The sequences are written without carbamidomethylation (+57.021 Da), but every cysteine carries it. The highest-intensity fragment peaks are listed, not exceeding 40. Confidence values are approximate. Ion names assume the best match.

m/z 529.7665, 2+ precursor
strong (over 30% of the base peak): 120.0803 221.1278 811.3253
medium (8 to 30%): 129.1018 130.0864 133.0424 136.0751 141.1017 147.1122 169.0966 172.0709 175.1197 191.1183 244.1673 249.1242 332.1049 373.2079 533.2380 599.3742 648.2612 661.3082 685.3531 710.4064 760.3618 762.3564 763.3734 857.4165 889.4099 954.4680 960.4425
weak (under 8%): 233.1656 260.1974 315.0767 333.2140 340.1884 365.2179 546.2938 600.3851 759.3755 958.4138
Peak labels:
147.1122	y1
260.1974	y2
599.3742	y5
172.0709	b2
332.1049	b3
129.1018	y1-H2O
130.0864	y1-NH3
710.4064	y6-NH3
315.0767	b3-NH3
133.0424	imm C(cam)
Call: NGCQPIEIK
Conf.: near certain, 99%
Modified residues: only the fixed ones
Formula: C44H75N13O15S
Monoisotopic mass: 1057.5226 Da
Matched intensity: 21%
Cleavages seen: 5 of 8

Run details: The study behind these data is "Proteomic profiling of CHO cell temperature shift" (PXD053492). The sample comes from Cricetulus griseus. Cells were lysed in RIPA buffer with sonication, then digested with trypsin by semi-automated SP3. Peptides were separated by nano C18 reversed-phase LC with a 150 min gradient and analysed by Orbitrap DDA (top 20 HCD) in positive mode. Digestion protease: trypsin. Fragmentation was carried out by HCD, with Orbitrap Eclipse as the instrument.